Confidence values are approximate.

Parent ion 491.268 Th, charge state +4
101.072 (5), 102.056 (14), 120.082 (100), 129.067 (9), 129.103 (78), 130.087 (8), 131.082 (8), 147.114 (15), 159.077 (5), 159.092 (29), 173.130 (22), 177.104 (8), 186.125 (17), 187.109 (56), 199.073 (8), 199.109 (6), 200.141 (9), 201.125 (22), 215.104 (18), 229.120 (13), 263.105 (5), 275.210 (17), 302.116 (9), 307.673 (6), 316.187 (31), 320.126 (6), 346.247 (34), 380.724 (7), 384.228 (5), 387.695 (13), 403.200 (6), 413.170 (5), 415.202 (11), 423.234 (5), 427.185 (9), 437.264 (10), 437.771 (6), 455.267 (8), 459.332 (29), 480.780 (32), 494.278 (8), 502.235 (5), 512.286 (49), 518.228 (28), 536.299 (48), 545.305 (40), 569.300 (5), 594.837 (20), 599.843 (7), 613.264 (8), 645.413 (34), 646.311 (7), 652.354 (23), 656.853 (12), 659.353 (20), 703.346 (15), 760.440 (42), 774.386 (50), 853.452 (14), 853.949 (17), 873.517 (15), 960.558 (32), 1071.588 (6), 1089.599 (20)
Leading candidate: AGKPTGFDVESLDWIAKK
Assignment confidence: near certain
Monoisotopic mass: 1961.0258 Da
Backbone bonds with an ion: 15 of 17
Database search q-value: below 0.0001
From protein: Amino acid ABC transporter substrate-binding protein (C3Y92_06655, A0A4P6HIF3)
Order taken from the database: A1-G2, P4-T5
Peak identities: imm(F) 120.082, y(1)-H2O 129.103, DV-CO internal 187.109, b(8) 774.386, b(6) 512.286, y(9)-H2O++ 536.299, y(6) 760.440, y(9)++ 545.305, y(5) 645.413, y(3) 346.247, y(8) 960.558, y(8)++ 480.780, imm(W) 159.092, y(4) 459.332, PTGFD internal 518.228, y(11)++ 652.354, SL internal 201.125, SL-CO internal 173.130, y(10)++ 594.837, y(9) 1089.599, b(7) 659.353, DV internal 215.104, y(15)++ M+1 853.949, y(2) 275.210, GK internal 186.125, y(7) 873.517, y(1) 147.114, y(15)++ 853.452, imm(E) 102.056, VE internal 229.120, b(8)++ 387.695, LDW internal 415.202, y(7)++ 437.264, b(2) 129.067, AK internal 200.141, DW internal 302.116, b(5) 455.267, b(6)-H2O 494.278, y(1)-NH3 130.087, TG-CO internal 131.082, y(6)++ 380.724, GFD internal 320.126, PT internal 199.109, y(9)-H2O 1071.588, PTGF internal 403.200, GKPT internal 384.228, y(15)+++ 569.300, FD internal 263.105, TG internal 159.077, SLDW internal 502.235, a(2) 101.072

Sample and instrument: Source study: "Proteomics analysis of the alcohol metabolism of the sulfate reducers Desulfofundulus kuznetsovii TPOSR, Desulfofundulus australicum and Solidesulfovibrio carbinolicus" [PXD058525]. Peptides were produced with trypsin as the protease. Acquired on Orbitrap Exploris 480 with HCD.